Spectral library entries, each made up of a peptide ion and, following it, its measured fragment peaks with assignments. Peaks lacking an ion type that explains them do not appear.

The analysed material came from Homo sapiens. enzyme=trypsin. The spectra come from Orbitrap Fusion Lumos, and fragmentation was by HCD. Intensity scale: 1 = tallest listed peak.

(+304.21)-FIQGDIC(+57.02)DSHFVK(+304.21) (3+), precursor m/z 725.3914
110.0713,0.77 [imm H]
120.0808,0.34 [imm F]
225.0981,0.25 [int. SH]
305.2145,0.26 [intact tag]
451.3201,0.88 [y1]
452.2824,0.33 [b1]
550.3888,1.00 [y2]
565.3674,0.26 [b2]
655.3487,0.16 [y8++]
693.4258,0.18 [b3]
697.4569,1.00 [y3]
719.3853,0.15 [p-H2O+++]
730.3528,0.19 [b10-H2O++]
812.8922,0.16 [b11++]
865.4734,0.77 [b5]
978.5593,0.64 [b6]
1253.6139,0.46 [b8]
1322.6388,0.23 [b9-H2O]
1340.6459,0.44 [b9]
Confidence: secure, 99%

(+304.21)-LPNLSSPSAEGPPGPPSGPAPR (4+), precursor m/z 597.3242
155.0815,0.07 [int. GP]
185.0919,0.08 [int. SP]
212.1028,0.14 [int. PN]
252.1343,0.10 [int. GPP]
305.2142,0.07 [intact tag]
389.7140,0.45 [y8++]
390.3040,0.08 [a1]
418.2990,1.00 [b1]
440.2616,0.07 [y4]
442.1933,0.09 [int. PSAEG]
497.2831,0.09 [y5]
515.2776,0.25 [y11++]
584.3153,0.15 [y6]
629.3947,0.81 [b3]
681.3677,0.67 [y7]
742.4783,0.19 [b4]
778.4206,0.30 [y8]
811.5002,0.09 [b5-H2O]
829.5114,0.10 [b5]
835.4417,0.21 [y9]
898.5320,0.08 [b6-H2O]
916.5425,0.18 [b6]
932.4945,0.54 [y10]
1029.5463,0.18 [y11]
1086.5677,0.23 [y12]
Confidence: secure, 99%